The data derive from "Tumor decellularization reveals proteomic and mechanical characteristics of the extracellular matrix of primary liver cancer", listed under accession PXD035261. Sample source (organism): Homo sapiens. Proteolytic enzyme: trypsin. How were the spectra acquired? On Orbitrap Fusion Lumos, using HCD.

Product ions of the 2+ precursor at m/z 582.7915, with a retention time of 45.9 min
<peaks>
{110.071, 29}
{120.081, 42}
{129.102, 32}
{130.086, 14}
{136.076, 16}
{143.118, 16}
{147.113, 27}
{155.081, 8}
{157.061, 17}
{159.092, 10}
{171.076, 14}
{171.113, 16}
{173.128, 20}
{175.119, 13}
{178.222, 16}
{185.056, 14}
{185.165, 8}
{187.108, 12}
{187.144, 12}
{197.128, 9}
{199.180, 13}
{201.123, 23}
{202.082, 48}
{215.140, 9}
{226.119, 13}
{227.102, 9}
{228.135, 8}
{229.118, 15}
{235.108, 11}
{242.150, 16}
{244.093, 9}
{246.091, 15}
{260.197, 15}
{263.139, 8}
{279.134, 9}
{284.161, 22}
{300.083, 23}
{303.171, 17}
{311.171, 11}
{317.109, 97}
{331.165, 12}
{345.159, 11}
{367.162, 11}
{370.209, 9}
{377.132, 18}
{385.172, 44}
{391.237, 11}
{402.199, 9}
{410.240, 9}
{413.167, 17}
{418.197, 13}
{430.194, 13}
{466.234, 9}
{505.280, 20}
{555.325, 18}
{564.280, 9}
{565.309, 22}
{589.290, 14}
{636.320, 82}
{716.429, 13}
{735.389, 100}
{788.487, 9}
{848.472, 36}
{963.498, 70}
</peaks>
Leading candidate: SNDLVMNMLK, probability 99%
Formula: C48H85N13O16S2 | Calculated mass: 1163.5679 Da | Error: +0.5 ppm | Explained intensity: 54% | Backbone bonds with an ion: 8 of 9 | Cleavage: one end was not made by the enzyme | Stretches of unproven order: S1-N2
Explained peaks:
| m/z | ion |
|---|---|
| 147.11 | y1 |
| 260.20 | y2 |
| 391.24 | y3 |
| 505.28 | y4 |
| 636.32 | y5 |
| 735.39 | y6 |
| 848.47 | y7 |
| 963.50 | y8 |
| 202.08 | b2 |
| 317.11 | b3 |
| 430.19 | b4 |
| 129.10 | y1-18 |
| 130.09 | y1-17 |
| 185.06 | b2-17 |
| 300.08 | b3-17 |
| 413.17 | b4-17 |
| 402.20 | a4 |
| 201.12 | int. DL-28 |
| 229.12 | int. DL |
| 246.09 | int. MN |
| 345.16 | int. VMN |
| 377.13 | int. MNM |